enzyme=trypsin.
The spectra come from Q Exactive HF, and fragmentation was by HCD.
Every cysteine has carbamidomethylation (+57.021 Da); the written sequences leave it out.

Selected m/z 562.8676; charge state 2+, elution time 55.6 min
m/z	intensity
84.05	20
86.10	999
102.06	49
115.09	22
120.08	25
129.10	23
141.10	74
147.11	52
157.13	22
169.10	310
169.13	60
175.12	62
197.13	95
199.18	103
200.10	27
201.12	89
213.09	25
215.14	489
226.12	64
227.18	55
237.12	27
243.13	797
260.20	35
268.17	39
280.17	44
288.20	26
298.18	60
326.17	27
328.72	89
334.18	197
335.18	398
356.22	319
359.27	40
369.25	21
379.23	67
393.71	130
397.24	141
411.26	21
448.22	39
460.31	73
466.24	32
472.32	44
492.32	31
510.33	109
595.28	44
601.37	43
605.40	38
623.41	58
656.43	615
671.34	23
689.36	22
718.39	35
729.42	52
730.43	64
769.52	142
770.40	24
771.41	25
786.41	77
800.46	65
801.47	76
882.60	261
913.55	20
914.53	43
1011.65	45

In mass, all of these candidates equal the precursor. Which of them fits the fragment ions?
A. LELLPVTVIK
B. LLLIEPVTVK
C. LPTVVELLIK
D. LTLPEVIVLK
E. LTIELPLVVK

A (LELLPVTVIK).

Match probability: 99%
Interpreted peaks:
  84.05 immonium E-18
  86.10 immonium L/I
  102.06 immonium E
  129.10 y1-18
  147.11 y1
  169.13 PV-28 internal
  197.13 PV internal
  199.18 LL-28 internal
  201.12 VT internal
  215.14 a2
  227.18 LL internal
  243.13 b2
  260.20 y2
  280.17 PVT-18 internal
  298.18 PVT internal
  328.72 y6^2
  356.22 b3
  359.27 y3
  397.24 PVTV internal
  411.26 LPVT internal
  460.31 y4
  510.33 PVTVI internal
  656.43 y6
  769.52 y7
  882.60 y8
  1011.65 y9